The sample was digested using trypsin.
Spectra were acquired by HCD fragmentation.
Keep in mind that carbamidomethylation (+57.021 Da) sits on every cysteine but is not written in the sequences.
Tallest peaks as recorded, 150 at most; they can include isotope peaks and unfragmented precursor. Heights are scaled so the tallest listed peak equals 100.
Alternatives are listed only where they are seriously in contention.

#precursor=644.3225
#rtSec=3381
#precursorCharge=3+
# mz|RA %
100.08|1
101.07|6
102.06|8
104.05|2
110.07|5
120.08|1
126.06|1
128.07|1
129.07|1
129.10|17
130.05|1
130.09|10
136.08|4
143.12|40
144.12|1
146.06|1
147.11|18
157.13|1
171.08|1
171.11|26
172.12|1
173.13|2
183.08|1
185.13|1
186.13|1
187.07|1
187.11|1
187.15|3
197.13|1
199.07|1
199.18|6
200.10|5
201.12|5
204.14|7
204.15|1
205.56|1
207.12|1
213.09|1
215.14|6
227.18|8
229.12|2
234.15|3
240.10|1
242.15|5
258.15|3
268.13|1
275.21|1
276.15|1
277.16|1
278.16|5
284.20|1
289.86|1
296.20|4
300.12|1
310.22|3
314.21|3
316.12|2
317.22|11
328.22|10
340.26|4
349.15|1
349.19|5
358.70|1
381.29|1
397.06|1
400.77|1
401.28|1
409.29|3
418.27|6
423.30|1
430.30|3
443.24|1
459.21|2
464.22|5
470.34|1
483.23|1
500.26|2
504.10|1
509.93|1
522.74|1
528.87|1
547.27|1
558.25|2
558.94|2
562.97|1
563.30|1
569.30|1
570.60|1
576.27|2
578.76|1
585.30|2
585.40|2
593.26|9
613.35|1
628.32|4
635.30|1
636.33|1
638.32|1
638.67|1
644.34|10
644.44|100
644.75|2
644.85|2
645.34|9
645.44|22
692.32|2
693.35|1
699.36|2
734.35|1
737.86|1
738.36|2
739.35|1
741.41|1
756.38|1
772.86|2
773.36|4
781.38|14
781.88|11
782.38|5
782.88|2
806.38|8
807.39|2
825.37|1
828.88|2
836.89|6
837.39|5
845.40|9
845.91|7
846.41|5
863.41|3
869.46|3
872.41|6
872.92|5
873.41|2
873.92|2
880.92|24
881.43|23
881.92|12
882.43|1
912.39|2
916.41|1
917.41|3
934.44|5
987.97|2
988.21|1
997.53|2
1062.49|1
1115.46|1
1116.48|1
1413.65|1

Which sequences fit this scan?
GLAQSRQQQQNVEDAMK
Reliability: near certain

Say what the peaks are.
101.07 Imm-Q | 102.06 Imm-E | 104.05 Imm-M | 129.10 y1-H2O | 130.09 y1-NH3 | 143.12 a2 | 144.12 a2+i | 147.11 y1 | 157.13 int. LA-CO | 171.11 b2 | 172.12 b2+i | 185.13 int. LA | 187.07 int. DA | 200.10 int. AQ | 201.12 int. VE-CO | 229.12 int. VE | 242.15 b3 | 278.16 y2 | 316.12 int. EDA | 349.19 y3 | 443.24 int. AQSR | 459.21 y8-NH3^2 | 464.22 y4 | 500.26 int. QSRQ | 522.74 y9-H2O^2 | 593.26 y5 | 613.35 b6 | 638.32 p-H2O^3 | 692.32 y6 | 737.86 y12^2 | 738.36 y12^2+i | 741.41 b7 | 772.86 y13-NH3^2 | 781.38 y13^2 | 781.88 y13^2+i | 782.38 y13^2+2i | 782.88 y13^2+3i | 806.38 y7 | 807.39 y7+i | 836.89 y14-NH3^2 | 837.39 y14-NH3^2+i | 845.40 y14^2 | 845.91 y14^2+i | 846.41 y14^2+2i | 869.46 b8 | 872.41 y15-NH3^2 | 872.92 y15-NH3^2+i | 873.41 y15-NH3^2+2i | 873.92 y15-NH3^2+3i | 880.92 y15^2 | 881.43 y15^2+i | 881.92 y15^2+2i | 882.43 y15^2+3i | 916.41 y8-H2O | 917.41 y8-NH3 | 934.44 y8 | 997.53 b9 | 1062.49 y9